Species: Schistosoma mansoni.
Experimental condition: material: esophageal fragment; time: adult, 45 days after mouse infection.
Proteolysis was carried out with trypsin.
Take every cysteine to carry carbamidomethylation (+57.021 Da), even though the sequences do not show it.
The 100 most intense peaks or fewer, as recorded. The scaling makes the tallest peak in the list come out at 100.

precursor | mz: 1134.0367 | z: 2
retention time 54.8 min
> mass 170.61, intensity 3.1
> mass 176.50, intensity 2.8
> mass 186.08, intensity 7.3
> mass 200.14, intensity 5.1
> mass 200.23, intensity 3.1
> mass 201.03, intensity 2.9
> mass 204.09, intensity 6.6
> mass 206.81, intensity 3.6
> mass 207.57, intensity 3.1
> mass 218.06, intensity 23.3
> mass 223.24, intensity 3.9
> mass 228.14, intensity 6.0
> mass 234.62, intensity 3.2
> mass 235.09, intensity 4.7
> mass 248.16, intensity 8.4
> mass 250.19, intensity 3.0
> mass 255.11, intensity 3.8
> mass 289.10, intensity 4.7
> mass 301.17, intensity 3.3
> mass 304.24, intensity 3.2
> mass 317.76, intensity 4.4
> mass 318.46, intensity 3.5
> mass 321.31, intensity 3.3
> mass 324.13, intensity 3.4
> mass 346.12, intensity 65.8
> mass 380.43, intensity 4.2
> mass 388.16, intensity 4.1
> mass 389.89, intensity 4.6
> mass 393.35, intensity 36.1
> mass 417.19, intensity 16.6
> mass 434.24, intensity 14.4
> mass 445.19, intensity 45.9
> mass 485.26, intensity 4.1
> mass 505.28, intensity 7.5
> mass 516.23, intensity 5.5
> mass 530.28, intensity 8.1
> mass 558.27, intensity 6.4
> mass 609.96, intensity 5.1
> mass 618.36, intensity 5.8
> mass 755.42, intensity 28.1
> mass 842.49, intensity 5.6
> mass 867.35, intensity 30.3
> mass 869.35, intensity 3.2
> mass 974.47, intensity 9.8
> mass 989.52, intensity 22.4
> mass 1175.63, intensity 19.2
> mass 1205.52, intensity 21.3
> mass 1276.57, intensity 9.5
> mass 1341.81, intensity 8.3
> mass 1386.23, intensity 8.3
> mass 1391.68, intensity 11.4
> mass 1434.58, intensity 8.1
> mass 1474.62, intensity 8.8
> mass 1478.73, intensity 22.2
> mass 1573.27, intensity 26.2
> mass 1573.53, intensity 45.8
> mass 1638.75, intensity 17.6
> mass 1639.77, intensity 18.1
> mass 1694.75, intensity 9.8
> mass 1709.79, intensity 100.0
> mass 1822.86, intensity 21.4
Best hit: GCQVIACSTDSVYAHLAWTK (near certain)
Monoisotopic mass: 2266.0511 Da; Mass error: +3.4 ppm; Observed mass: 2266.059 Da
Assignments: QV-CO internal = 200.14; b2 = 218.06; QV internal = 228.14; y2 = 248.16; CQ internal = 289.10; b3 = 346.12; CQV internal = 388.16; a4 = 417.19; y3 = 434.24; b4 = 445.19; y4 = 505.28; a5 = 530.28; b5 = 558.27; y5 = 618.36; y6 = 755.42; y8 = 989.52; y10 = 1175.63; y12 = 1391.68; y13 = 1478.73; y14 = 1638.75; y15 = 1709.79; y16 = 1822.86